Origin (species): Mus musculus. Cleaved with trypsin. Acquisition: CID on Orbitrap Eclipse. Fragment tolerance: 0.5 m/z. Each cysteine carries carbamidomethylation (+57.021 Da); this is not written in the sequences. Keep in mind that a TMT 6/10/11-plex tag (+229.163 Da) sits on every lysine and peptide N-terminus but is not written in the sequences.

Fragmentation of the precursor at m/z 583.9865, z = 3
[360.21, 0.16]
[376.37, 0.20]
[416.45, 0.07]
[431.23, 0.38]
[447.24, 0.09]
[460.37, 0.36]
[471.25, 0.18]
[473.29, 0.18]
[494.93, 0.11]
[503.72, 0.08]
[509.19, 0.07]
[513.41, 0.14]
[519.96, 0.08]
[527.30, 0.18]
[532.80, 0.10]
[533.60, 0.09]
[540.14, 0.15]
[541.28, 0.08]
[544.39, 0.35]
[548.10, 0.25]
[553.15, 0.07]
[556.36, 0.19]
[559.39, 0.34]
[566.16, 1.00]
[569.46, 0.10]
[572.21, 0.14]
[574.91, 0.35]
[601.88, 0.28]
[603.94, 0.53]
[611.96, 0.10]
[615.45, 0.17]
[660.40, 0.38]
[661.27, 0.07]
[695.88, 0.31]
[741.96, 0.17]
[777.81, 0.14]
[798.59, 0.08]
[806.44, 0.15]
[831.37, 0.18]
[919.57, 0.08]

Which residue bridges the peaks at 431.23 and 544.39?
Observed difference: 113.16. Matching residue: leucine or isoleucine (L/I). Residue mass: 113.08.

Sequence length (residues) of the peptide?
13 amino acid residues.

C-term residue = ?
That is arginine (R).

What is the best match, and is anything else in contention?
LYNWLSEALANAR
How sure: 99%

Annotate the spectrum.
360.21 = y3; 416.45 = y8++; 431.23 = y4; 460.37 = b5++; 494.93 = b6-H2O++; 503.72 = b6++; 527.30 = y5-NH3; 544.39 = y5; 559.39 = b7-H2O++; 566.16 = y10++; 603.94 = b8++; 615.45 = y6; 660.40 = b9++; 695.88 = b10++; 806.44 = b4; 831.37 = y8; 919.57 = b5